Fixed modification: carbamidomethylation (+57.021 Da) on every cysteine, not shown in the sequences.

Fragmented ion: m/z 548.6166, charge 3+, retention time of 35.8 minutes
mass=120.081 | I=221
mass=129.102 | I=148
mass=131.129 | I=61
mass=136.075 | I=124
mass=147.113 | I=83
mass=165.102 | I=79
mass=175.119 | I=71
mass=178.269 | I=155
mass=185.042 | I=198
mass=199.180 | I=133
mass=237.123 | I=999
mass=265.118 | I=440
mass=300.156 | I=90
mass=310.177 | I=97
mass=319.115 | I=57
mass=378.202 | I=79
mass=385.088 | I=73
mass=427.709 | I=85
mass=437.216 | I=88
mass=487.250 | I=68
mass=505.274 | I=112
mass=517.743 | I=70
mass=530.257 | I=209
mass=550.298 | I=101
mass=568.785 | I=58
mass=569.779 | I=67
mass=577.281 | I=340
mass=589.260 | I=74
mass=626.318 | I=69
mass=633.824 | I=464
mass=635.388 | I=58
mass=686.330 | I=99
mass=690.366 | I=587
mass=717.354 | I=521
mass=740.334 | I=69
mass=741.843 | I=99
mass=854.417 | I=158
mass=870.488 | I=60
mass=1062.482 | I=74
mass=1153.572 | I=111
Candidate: TYIIGELHPDDRSK [0.99]
Calculated monoisotopic mass: 1642.8315 Da
Cleavages seen: 7 of 13
From protein: Cytochrome b5 (Cyb5a, P56395)
Residues: 78-91
Neutral mass: 1642.828 Da
Fragment ions:
m/z 147.11: y1 +K
m/z 505.27: y4 +DRS
m/z 717.35: y6 +PD
m/z 854.42: y7 +H
m/z 427.71: y7++
m/z 1153.57: y10 +GEL
m/z 577.28: y10++
m/z 633.82: y11++ +I
m/z 690.37: y12++ +I
m/z 265.12: b2 +TY
m/z 378.20: b3 +I
m/z 129.10: y1-H2O
m/z 237.12: a2
m/z 300.16: int. IGE
m/z 437.22: int. GELH
m/z 136.08: imm. Y

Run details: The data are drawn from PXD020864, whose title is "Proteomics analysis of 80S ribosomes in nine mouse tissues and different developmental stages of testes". Organism: Mus musculus. 80S monosomes isolated; proteins extracted in urea buffer, trypsin digested, desalted on tC18 Sep-Pak; nanoLC (Easy-nLC 1200, PepMap C18 trap and 25 cm analytical column) coupled to Orbitrap Fusion Lumos. Experimental condition: material: testis; time: adult; extract: 80S ribosome (monosome) proteins. The protein sample was treated with trypsin for digestion. Instrument and fragmentation method: Orbitrap Fusion Lumos, HCD.